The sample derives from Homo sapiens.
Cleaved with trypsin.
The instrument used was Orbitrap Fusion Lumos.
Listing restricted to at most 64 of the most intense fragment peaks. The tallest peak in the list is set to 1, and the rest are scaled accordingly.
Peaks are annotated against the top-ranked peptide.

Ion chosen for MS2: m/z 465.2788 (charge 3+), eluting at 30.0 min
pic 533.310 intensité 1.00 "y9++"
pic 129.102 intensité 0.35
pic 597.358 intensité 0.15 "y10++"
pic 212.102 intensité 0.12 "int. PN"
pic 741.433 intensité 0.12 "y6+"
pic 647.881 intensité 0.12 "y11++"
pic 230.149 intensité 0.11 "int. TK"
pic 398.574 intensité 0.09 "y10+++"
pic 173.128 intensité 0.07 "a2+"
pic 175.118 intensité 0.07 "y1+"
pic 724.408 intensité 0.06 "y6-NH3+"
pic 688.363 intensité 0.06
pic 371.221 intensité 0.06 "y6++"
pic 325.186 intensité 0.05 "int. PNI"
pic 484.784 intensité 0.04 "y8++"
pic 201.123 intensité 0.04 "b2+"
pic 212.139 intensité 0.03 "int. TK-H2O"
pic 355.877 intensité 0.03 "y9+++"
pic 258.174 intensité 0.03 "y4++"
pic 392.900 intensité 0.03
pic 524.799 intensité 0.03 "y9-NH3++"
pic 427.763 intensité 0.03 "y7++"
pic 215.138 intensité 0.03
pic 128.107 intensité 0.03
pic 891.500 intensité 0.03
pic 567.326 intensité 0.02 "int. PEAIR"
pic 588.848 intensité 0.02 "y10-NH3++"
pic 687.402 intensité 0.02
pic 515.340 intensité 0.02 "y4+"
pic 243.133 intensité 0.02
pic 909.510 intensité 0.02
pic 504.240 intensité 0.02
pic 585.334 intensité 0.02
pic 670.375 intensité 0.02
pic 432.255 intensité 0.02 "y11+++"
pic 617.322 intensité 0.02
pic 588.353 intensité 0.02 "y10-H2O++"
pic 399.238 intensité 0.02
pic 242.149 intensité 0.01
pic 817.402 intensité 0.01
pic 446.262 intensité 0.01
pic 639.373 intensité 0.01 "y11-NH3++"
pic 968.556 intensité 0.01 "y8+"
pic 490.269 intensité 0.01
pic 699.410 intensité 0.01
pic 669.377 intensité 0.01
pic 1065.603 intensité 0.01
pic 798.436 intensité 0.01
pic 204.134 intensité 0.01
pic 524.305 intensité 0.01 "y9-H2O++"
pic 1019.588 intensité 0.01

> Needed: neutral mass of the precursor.
Neutral mass: 1392.815 Da; formula: (m/z − 1.00728) × 3.

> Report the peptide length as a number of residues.
The peptide has 12 residues.

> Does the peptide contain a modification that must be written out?
No modification to report.

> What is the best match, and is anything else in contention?
VTKPNIPEAIRR
How sure: very strong, 99%